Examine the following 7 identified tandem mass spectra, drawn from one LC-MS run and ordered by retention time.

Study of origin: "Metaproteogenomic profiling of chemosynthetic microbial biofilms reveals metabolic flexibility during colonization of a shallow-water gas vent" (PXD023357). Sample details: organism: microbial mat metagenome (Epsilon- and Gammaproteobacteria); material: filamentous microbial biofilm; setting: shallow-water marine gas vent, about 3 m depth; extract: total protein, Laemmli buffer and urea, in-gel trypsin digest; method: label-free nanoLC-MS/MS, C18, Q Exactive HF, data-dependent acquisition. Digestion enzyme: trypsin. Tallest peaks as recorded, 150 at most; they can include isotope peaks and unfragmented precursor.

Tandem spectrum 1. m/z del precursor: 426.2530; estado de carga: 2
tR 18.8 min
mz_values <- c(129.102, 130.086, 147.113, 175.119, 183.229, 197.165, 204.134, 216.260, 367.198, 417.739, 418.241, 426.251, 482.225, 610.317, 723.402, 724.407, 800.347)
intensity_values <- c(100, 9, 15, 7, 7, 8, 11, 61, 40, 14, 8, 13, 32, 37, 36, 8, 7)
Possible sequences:
1) KLKDYGK (firm, 99%)
Mass error: +0.2 ppm
Matched intensity: 78%
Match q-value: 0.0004
Order taken from the database: none
Assignments:
* 147.113 = y(1)
* 204.134 = y(2)
* 367.198 = y(3)
* 482.225 = y(4)
* 610.317 = y(5)
* 723.402 = y(6)
* 129.102 = y(1)-H2O
* 130.086 = y(1)-NH3
* 417.739 = prec-NH3++
* 426.251 = prec++
* 418.241 = prec-NH3++ 13C
* 724.407 = y(6) 13C

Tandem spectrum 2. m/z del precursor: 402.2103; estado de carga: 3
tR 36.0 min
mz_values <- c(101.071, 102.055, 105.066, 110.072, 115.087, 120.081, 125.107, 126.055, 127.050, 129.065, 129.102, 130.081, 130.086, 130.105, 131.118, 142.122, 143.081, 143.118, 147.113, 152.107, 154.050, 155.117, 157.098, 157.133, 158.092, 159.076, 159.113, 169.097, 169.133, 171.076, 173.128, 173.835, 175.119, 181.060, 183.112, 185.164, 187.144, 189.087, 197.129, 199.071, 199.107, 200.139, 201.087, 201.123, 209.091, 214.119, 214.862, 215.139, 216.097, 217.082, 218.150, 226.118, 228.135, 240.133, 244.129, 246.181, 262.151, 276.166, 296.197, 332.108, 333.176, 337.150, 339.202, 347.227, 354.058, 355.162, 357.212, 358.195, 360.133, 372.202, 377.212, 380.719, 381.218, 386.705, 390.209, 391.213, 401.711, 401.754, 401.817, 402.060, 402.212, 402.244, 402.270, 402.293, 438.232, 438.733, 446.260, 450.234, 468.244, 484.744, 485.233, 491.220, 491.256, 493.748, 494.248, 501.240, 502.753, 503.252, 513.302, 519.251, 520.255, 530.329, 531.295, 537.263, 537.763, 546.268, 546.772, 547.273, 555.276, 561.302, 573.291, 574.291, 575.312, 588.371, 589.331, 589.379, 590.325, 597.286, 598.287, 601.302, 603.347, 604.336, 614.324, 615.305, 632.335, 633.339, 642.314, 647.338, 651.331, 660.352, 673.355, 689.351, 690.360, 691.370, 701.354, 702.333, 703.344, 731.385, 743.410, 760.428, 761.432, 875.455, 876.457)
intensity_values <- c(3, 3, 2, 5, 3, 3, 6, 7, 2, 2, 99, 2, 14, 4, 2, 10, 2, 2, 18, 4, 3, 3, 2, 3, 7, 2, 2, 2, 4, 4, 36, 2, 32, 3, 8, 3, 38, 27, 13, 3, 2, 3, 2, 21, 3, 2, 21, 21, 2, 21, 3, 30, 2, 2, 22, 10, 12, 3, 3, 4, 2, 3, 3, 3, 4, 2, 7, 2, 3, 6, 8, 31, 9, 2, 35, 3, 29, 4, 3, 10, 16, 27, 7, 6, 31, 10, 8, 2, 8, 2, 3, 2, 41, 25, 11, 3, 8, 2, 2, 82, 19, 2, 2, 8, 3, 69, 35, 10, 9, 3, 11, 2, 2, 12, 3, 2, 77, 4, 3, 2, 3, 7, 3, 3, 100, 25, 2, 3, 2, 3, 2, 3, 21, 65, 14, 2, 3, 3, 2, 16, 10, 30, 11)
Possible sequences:
1) LSEDKLEQSR (firm, 99%)
Mass error: -0.4 ppm
Matched intensity: 51%
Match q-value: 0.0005
Order taken from the database: none
Assignments:
* 175.119 = y(1)
* 262.151 = y(2)
* 390.209 = y(3)
* 519.251 = y(4)
* 632.335 = y(5)
* 760.428 = y(6)
* 380.719 = y(6)++
* 875.455 = y(7)
* 438.232 = y(7)++
* 502.753 = y(8)++
* 546.268 = y(9)++
* 201.123 = b(2)
* 573.291 = b(5)
* 158.092 = y(1)-NH3
* 372.202 = y(3)-H2O
* 501.240 = y(4)-H2O
* 614.324 = y(5)-H2O
* 615.305 = y(5)-NH3
* 743.410 = y(6)-NH3
* 493.748 = y(8)-H2O++
* 537.263 = y(9)-H2O++
* 183.112 = b(2)-H2O
* 555.276 = b(5)-H2O
* 173.128 = a(2)
* 402.212 = prec+++
* 189.087 = internal SE-CO
* 199.071 = internal SE-H2O
* 216.097 = internal QS
* 217.082 = internal SE
* 244.129 = internal DK
* 332.108 = internal SED
* 357.212 = internal DKL
* 101.071 = imm(Q)
* 102.055 = imm(E)
* 381.218 = y(6)++ 13C
* 391.213 = y(3) 13C
* 438.733 = y(7)++ 13C
* 494.248 = y(8)-H2O++ 13C
* 503.252 = y(8)++ 13C
* 520.255 = y(4) 13C
* 537.763 = y(9)-H2O++ 13C
* 546.772 = y(9)++ 13C
* 547.273 = y(9)++ 13C2
* 574.291 = b(5) 13C
* 633.339 = y(5) 13C
* 761.432 = y(6) 13C
* 876.457 = y(7) 13C

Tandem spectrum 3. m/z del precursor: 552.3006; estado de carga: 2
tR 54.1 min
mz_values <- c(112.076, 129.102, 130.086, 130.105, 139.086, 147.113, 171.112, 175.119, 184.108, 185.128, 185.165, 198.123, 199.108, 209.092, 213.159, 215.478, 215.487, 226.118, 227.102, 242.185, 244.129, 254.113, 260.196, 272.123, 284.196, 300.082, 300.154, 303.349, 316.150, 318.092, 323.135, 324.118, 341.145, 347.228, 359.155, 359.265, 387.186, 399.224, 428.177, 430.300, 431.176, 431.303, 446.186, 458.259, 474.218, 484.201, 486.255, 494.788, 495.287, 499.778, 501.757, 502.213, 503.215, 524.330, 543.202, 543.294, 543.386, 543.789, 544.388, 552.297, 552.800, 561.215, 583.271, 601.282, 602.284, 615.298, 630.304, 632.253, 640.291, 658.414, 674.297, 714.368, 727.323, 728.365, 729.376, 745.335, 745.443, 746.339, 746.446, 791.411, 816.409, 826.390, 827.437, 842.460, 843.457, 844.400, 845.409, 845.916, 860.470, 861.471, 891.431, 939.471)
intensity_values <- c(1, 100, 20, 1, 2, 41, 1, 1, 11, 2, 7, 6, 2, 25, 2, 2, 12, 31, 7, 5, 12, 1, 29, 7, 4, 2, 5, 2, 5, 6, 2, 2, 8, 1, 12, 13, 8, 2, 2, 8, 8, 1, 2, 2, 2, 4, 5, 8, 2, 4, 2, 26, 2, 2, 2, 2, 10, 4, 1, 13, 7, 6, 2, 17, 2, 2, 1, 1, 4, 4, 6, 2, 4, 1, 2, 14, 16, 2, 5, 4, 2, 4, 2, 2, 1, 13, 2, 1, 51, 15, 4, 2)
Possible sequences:
1) DKDSDLAVIK (firm, 99%)
Mass error: -0.3 ppm
Matched intensity: 76%
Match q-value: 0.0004
Order taken from the database: none
Assignments:
* 147.113 = y(1)
* 260.196 = y(2)
* 359.265 = y(3)
* 430.300 = y(4)
* 543.386 = y(5)
* 658.414 = y(6)
* 745.443 = y(7)
* 860.470 = y(8)
* 494.788 = y(9)++
* 244.129 = b(2)
* 359.155 = b(3)
* 446.186 = b(4)
* 561.215 = b(5)
* 674.297 = b(6)
* 745.335 = b(7)
* 844.400 = b(8)
* 129.102 = y(1)-H2O
* 130.086 = y(1)-NH3
* 242.185 = y(2)-H2O
* 842.460 = y(8)-H2O
* 226.118 = b(2)-H2O
* 227.102 = b(2)-NH3
* 341.145 = b(3)-H2O
* 428.177 = b(4)-H2O
* 543.202 = b(5)-H2O
* 727.323 = b(7)-H2O
* 826.390 = b(8)-H2O
* 939.471 = b(9)-H2O
* 816.409 = a(8)
* 543.294 = prec-H2O++
* 543.789 = prec-NH3++
* 552.297 = prec++
* 171.112 = internal AV
* 185.128 = internal LA
* 185.165 = internal VI-CO
* 213.159 = internal VI
* 284.196 = internal LAV
* 300.082 = internal DSD-H2O
* 300.154 = internal DLA
* 316.150 = internal SDL
* 318.092 = internal DSD
* 387.186 = internal SDLA
* 399.224 = internal DLAV
* 431.176 = internal DSDL
* 130.105 = y(1)-H2O 13C
* 431.303 = y(4) 13C
* 495.287 = y(9)++ 13C
* 544.388 = y(5) 13C
* 552.800 = prec++ 13C
* 746.339 = b(7) 13C
* 746.446 = y(7) 13C
* 843.457 = y(8)-H2O 13C
* 845.409 = b(8) 13C
* 861.471 = y(8) 13C

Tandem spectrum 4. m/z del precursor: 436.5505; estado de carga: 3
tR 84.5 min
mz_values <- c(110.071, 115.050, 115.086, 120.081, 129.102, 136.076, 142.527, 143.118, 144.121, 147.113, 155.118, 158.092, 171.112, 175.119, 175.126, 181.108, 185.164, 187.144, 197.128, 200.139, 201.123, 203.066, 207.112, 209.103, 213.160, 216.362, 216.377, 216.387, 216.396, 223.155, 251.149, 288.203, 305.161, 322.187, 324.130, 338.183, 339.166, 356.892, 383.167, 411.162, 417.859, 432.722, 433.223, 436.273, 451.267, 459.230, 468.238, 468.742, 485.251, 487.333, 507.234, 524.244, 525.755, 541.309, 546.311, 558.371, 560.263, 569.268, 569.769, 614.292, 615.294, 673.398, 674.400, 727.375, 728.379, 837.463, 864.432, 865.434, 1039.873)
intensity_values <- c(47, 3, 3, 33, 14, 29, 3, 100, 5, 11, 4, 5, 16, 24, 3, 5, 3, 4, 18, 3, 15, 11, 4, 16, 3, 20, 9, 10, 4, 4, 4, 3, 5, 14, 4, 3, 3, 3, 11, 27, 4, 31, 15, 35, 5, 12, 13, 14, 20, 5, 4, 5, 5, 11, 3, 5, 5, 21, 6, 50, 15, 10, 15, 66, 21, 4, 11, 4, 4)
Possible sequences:
1) GLSDAHIEYFR (firm, 99%)
Mass error: -0.7 ppm
Matched intensity: 72%
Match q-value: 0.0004
Order taken from the database: G1-L2
Assignments:
* 175.119 = y(1)
* 322.187 = y(2)
* 485.251 = y(3)
* 614.292 = y(4)
* 727.375 = y(5)
* 864.432 = y(6)
* 432.722 = y(6)++
* 468.238 = y(7)++
* 525.755 = y(8)++
* 569.268 = y(9)++
* 171.112 = b(2)
* 158.092 = y(1)-NH3
* 305.161 = y(2)-NH3
* 459.230 = y(7)-H2O++
* 560.263 = y(9)-H2O++
* 143.118 = a(2)
* 181.108 = internal AH-CO
* 201.123 = internal LS
* 203.066 = internal SD
* 209.103 = internal AH
* 223.155 = internal HI-CO
* 251.149 = internal HI
* 324.130 = internal DAH
* 411.162 = internal SDAH
* 110.071 = imm(H)
* 120.081 = imm(F)
* 136.076 = imm(Y)
* 144.121 = a(2) 13C
* 433.223 = y(6)++ 13C
* 468.742 = y(7)++ 13C
* 569.769 = y(9)++ 13C
* 615.294 = y(4) 13C
* 728.379 = y(5) 13C
* 865.434 = y(6) 13C

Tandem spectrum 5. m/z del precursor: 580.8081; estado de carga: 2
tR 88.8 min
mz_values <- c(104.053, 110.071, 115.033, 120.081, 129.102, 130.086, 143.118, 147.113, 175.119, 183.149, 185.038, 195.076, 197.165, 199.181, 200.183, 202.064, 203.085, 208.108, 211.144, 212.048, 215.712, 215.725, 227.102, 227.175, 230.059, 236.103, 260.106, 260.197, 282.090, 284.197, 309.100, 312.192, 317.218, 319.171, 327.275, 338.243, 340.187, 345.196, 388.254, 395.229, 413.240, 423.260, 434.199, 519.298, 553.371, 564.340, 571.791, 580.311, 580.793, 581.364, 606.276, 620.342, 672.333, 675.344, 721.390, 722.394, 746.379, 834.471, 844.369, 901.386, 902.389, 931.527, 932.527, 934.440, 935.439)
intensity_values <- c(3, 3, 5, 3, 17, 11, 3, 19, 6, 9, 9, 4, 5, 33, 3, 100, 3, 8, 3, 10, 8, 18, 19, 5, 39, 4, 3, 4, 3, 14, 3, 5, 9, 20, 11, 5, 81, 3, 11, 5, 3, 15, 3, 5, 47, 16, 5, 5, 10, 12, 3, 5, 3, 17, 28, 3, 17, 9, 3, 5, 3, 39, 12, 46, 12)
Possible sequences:
1) IIGMAGALDGSR (firm, 99%)
Mass error: -0.3 ppm
Matched intensity: 21%
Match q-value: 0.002
Order taken from the database: G6-L8, G10-S11
Assignments:
* 175.119 = y(1)
* 319.171 = y(3)
* 434.199 = y(4)
* 675.344 = y(7)
* 746.379 = y(8)
* 934.440 = y(10)
* 227.175 = b(2)
* 284.197 = b(3)
* 199.181 = a(2)
* 260.106 = internal GMA
* 104.053 = imm(M)
* 200.183 = a(2) 13C
* 935.439 = y(10) 13C

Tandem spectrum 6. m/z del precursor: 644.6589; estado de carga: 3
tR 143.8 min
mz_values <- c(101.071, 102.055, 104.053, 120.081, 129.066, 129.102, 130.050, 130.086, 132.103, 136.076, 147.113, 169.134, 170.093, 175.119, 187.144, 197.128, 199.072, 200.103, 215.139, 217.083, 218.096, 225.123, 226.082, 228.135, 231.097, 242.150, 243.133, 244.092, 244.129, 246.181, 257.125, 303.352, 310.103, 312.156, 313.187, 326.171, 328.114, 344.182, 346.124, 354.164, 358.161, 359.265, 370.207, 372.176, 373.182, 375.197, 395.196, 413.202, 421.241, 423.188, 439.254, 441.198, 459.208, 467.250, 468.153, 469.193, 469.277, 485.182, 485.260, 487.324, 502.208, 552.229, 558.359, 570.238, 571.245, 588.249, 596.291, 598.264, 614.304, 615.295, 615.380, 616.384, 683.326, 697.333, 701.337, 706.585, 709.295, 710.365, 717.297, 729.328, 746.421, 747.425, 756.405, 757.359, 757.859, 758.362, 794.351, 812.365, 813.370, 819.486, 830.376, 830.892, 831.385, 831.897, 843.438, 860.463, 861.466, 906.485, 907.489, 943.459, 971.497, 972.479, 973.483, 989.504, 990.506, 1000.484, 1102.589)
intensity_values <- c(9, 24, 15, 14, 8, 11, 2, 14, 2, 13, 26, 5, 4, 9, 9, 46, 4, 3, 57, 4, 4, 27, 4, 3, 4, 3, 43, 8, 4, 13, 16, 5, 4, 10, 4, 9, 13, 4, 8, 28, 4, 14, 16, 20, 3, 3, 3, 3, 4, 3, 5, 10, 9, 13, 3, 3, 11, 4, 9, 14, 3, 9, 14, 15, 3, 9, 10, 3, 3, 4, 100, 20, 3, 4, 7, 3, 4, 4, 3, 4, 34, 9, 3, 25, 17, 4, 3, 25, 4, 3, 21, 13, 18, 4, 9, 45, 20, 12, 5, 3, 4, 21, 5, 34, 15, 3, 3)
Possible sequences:
1) EIELEDTLENMGAQLVK (firm, 99%)
Mass error: -0.5 ppm
Matched intensity: 71%
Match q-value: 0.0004
Order taken from the database: E1-I2
Assignments:
* 147.113 = y(1)
* 246.181 = y(2)
* 359.265 = y(3)
* 487.324 = y(4)
* 558.359 = y(5)
* 615.380 = y(6)
* 746.421 = y(7)
* 860.463 = y(8)
* 989.504 = y(9)
* 1102.589 = y(10)
* 243.133 = b(2)
* 372.176 = b(3)
* 485.260 = b(4)
* 614.304 = b(5)
* 729.328 = b(6)
* 830.376 = b(7)
* 943.459 = b(8)
* 129.102 = y(1)-H2O
* 130.086 = y(1)-NH3
* 843.438 = y(8)-NH3
* 971.497 = y(9)-H2O
* 972.479 = y(9)-NH3
* 225.123 = b(2)-H2O
* 354.164 = b(3)-H2O
* 467.250 = b(4)-H2O
* 596.291 = b(5)-H2O
* 812.365 = b(7)-H2O
* 102.055 = a(1)
* 215.139 = a(2)
* 344.182 = a(3)
* 701.337 = a(6)
* 129.066 = internal GA
* 199.072 = internal DT-H2O
* 200.103 = internal AQ
* 217.083 = internal DT
* 226.082 = internal EN-H2O
* 242.150 = internal QL
* 244.092 = internal EN
* 257.125 = internal GAQ
* 313.187 = internal AQL
* 328.114 = internal EDT-H2O
* 346.124 = internal EDT
* 358.161 = internal LED
* 370.207 = internal GAQL
* 459.208 = internal LEDT
* 101.071 = imm(Q)
* 104.053 = imm(M)
* 373.182 = b(3) 13C
* 616.384 = y(6) 13C
* 747.425 = y(7) 13C
* 813.370 = b(7)-H2O 13C
* 831.385 = b(7) 13C
* 861.466 = y(8) 13C
* 973.483 = y(9)-NH3 13C
* 990.506 = y(9) 13C

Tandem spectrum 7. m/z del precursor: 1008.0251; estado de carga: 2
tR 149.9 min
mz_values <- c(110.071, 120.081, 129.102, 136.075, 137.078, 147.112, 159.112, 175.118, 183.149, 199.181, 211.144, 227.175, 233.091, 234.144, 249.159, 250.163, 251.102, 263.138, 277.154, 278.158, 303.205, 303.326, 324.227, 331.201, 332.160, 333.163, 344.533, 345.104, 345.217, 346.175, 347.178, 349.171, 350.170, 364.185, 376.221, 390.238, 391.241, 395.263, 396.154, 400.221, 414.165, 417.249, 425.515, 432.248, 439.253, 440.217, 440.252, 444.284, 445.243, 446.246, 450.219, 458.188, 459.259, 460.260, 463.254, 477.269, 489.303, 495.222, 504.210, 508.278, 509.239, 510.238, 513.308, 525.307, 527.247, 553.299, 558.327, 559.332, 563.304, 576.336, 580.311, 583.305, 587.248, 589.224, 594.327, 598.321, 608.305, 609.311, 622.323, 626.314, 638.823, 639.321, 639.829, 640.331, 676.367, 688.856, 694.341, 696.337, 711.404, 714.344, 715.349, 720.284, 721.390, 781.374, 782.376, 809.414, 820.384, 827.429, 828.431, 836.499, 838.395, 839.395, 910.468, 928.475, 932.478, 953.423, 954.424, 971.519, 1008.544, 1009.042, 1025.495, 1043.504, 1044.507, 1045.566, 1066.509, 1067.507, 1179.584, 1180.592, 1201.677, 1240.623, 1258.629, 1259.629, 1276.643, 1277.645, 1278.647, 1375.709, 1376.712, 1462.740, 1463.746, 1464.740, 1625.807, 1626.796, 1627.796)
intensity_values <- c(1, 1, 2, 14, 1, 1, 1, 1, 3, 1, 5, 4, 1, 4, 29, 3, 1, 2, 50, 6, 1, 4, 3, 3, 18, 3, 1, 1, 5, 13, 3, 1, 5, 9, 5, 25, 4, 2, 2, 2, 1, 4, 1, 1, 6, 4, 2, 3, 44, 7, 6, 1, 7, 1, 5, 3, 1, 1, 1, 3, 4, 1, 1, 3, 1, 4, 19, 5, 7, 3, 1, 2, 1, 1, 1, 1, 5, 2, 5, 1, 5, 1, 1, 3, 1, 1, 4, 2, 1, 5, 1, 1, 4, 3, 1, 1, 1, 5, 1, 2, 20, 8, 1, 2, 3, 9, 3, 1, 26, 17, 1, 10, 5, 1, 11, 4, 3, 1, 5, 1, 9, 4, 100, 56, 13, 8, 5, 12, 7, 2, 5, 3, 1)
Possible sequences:
1) YLLYSVPILDGSM(ox)LTDAK (firm, 99%)
Mass error: +1.2 ppm
Matched intensity: 66%
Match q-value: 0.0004
Order taken from the database: Y1-L2, M13-A17
Assignments:
* 147.112 = y(1)
* 694.341 = y(6)
* 781.374 = y(7)
* 838.395 = y(8)
* 953.423 = y(9)
* 1066.509 = y(10)
* 1179.584 = y(11)
* 1276.643 = y(12)
* 638.823 = y(12)++
* 1375.709 = y(13)
* 1462.740 = y(14)
* 1625.807 = y(15)
* 277.154 = b(2)
* 390.238 = b(3)
* 553.299 = b(4)
* 640.331 = b(5)
* 129.102 = y(1)-H2O
* 820.384 = y(8)-H2O
* 1258.629 = y(12)-H2O
* 622.323 = b(5)-H2O
* 721.390 = b(6)-H2O
* 249.159 = a(2)
* 525.307 = a(4)
* 183.149 = internal PI-CO
* 199.181 = internal LL-CO
* 211.144 = internal PI
* 227.175 = internal LL
* 233.091 = internal YS-H2O
* 251.102 = internal YS
* 324.227 = internal PIL
* 332.160 = internal YSV-H2O
* 346.175 = internal LYS-H2O
* 350.170 = internal YSV
* 364.185 = internal LYS
* 439.253 = internal PILD
* 463.254 = internal LYSV
* 477.269 = internal LLYS
* 583.305 = internal PILDGS
* 136.075 = imm(Y)
* 137.078 = imm(Y) 13C
* 250.163 = a(2) 13C
* 278.158 = b(2) 13C
* 333.163 = internal YSV-H2O 13C
* 347.178 = internal LYS-H2O 13C
* 391.241 = b(3) 13C
* 639.321 = y(12)++ 13C
* 639.829 = y(12)++ 13C2
* 782.376 = y(7) 13C
* 839.395 = y(8) 13C
* 954.424 = y(9) 13C
* 1067.507 = y(10) 13C
* 1180.592 = y(11) 13C
* 1259.629 = y(12)-H2O 13C
* 1277.645 = y(12) 13C
* 1278.647 = y(12) 13C2
* 1376.712 = y(13) 13C
* 1463.746 = y(14) 13C
* 1464.740 = y(14) 13C2
* 1626.796 = y(15) 13C
* 1627.796 = y(15) 13C2